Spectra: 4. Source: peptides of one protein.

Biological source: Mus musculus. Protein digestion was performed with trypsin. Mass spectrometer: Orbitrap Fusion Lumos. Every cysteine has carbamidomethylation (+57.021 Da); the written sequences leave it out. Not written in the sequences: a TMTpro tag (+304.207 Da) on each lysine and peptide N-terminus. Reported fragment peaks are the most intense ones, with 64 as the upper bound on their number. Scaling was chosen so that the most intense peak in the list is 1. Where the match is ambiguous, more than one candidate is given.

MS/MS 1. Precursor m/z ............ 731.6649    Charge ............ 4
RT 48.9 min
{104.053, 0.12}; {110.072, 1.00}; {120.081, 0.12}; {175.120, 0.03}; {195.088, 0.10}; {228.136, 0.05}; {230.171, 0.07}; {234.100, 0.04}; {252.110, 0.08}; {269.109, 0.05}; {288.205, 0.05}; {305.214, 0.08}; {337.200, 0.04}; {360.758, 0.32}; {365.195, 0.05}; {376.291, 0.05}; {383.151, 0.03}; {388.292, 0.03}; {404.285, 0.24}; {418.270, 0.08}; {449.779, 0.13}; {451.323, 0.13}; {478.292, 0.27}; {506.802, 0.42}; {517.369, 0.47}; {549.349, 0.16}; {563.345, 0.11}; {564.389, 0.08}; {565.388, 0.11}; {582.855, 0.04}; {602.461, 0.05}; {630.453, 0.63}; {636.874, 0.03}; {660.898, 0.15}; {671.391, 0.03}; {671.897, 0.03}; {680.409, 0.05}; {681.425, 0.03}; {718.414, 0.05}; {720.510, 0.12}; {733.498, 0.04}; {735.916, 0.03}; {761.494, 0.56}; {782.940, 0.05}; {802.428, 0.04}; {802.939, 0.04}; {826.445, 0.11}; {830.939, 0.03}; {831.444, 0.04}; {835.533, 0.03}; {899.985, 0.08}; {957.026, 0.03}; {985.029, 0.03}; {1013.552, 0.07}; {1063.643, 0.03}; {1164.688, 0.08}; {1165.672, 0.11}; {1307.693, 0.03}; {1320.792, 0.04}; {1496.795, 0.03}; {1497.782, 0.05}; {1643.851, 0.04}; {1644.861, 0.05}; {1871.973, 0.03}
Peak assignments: 451.323 y1 +K; 720.510 y3 +IR; 360.758 y3²⁺; 835.533 y4 +D; 418.270 y4²⁺; 1063.643 y6 +LD; 1164.688 y7 +T; 582.855 y7²⁺; 1320.792 y9 +GV; 660.898 y9²⁺; 718.414 y10²⁺ +D; 782.940 y11²⁺ +E; 826.445 y12²⁺ +S; 899.985 y13²⁺ +F; 985.029 y15²⁺ +GL; 1013.552 y16²⁺ +G; 404.285 b1 +V; 517.369 b2 +L; 630.453 b3 +I; 761.494 b4 +M; 449.779 b5²⁺ +H; 478.292 b6²⁺ +G; 506.802 b7²⁺ +G; 563.345 b8²⁺ +L; 636.874 b9²⁺ +F; 802.428 b12²⁺ +SED; 830.939 b13²⁺ +G; 671.391 b10-H2O²⁺; 735.916 b11-H2O²⁺; 376.291 a1; 602.461 a3; 733.498 a4; 195.088 int HG; 228.136 int GGL; 252.110 int HGG; 269.109 int MH; 365.195 int HGGL; 383.151 int MHGG; 104.053 imm M; 110.072 imm H; 120.081 imm F; 305.214 tag ion; 671.897 b10-H2O²⁺ iso1; 831.444 b13²⁺ iso1
Proposed peptide: VLIMHGGLFSEDGVTLDDIRK [99%]

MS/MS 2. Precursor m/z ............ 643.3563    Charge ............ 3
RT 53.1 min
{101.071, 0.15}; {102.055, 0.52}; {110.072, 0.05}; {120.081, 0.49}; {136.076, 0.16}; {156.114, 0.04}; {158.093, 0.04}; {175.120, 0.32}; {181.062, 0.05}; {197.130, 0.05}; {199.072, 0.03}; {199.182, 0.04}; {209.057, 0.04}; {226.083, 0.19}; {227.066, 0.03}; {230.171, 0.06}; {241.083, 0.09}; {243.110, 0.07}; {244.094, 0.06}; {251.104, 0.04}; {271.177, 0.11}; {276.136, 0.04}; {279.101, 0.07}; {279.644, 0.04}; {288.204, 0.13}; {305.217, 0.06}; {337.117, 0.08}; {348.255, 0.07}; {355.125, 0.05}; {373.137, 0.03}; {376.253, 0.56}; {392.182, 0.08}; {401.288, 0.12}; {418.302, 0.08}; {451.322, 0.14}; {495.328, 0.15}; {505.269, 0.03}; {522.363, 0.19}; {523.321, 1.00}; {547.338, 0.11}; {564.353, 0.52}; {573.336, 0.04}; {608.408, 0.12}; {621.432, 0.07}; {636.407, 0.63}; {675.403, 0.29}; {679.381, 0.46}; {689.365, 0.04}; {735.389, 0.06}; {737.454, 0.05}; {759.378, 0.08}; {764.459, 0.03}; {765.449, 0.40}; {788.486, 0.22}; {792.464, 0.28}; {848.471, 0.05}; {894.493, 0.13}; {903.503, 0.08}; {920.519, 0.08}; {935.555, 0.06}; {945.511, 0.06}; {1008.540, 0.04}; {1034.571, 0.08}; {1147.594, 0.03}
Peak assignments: 175.120 y1 +R; 288.204 y2 +I; 401.288 y3 +I; 564.353 y4 +Y; 679.381 y5 +D; 792.464 y6 +L; 920.519 y7 +Q; 1034.571 y8 +N; 376.253 b1 +A; 523.321 b2 +F; 636.407 b3 +L; 765.449 b4 +E; 894.493 b5 +E; 1008.540 b6 +N; 158.093 y1-NH3; 271.177 y2-NH3; 903.503 y7-NH3; 348.255 a1; 495.328 a2; 608.408 a3; 737.454 a4; 226.083 int EN-H2O; 243.110 int NQ; 244.094 int EN; 251.104 int DY-CO; 279.101 int DY; 355.125 int EEN-H2O; 373.137 int EEN; 392.182 int LDY; 505.269 int LDYI; 101.071 imm Q; 102.055 imm E; 120.081 imm F; 136.076 imm Y; 305.217 tag ion
Proposed peptide: AFLEENQLDYIIR [99%]
Looks chimeric with: LEQLFQDEVAK, 3+, precursor 643.37. Ions: 451.322 y1; 522.363 y2; 621.432 y3; 675.403 b3; 788.486 b4; 935.555 b5

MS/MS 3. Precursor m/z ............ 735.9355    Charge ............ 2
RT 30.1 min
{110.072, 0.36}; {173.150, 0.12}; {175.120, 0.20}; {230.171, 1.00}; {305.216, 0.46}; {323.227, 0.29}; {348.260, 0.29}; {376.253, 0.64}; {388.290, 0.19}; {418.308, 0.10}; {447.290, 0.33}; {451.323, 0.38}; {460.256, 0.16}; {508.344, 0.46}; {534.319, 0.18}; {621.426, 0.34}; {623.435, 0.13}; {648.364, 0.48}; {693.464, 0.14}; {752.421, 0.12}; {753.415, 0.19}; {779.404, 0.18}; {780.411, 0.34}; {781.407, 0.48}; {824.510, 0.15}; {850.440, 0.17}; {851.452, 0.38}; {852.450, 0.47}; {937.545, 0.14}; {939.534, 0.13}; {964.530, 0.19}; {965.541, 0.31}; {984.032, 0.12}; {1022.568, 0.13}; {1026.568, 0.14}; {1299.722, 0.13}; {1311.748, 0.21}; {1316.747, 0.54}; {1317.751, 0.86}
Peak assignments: 451.323 y1 +K; 508.344 y2 +G; 621.426 y3 +L; 937.545 y6 +NMA; 376.253 b1 +A; 447.290 b2 +A; 534.319 b3 +S; 648.364 b4 +N; 779.404 b5 +M; 850.440 b6 +A; 348.260 a1; 305.216 tag ion
Proposed peptide: AASNMALGK [99%]

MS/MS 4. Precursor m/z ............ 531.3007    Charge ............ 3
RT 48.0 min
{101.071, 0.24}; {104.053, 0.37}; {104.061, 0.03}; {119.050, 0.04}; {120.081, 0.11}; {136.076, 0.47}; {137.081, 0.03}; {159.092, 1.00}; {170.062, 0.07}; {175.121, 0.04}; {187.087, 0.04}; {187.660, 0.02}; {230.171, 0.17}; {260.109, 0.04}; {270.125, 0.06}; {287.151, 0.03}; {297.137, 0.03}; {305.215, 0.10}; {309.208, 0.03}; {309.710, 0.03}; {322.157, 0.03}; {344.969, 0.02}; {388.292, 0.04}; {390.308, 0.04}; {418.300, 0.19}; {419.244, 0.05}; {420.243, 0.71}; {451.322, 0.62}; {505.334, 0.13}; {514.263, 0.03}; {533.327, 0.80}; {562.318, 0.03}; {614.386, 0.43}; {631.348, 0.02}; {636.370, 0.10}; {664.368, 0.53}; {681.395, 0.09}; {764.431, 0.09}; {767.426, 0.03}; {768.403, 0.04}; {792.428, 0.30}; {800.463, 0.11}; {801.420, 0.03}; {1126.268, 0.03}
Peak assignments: 451.322 y1 +K; 614.386 y2 +Y; 800.463 y3 +W; 420.243 b1 +D; 533.327 b2 +L; 664.368 b3 +M; 792.428 b4 +Q; 505.334 a2; 636.370 a3; 764.431 a4; 260.109 int MQ; 101.071 imm Q; 104.053 imm M; 136.076 imm Y; 159.092 imm W; 305.215 tag ion; 137.081 imm Y iso1
Proposed peptide: DLMQWYK [99%]

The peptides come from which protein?
Serine/threonine-protein phosphatase 5 (Ppp5c, Q60676).

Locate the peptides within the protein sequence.
AASNMALGK (103-111), DLMQWYK (193-199), VLIMHGGLFSEDGVTLDDIRK (348-368), AFLEENQLDYIIR (413-425).

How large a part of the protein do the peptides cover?
10% coverage, from 50 of 499 residues.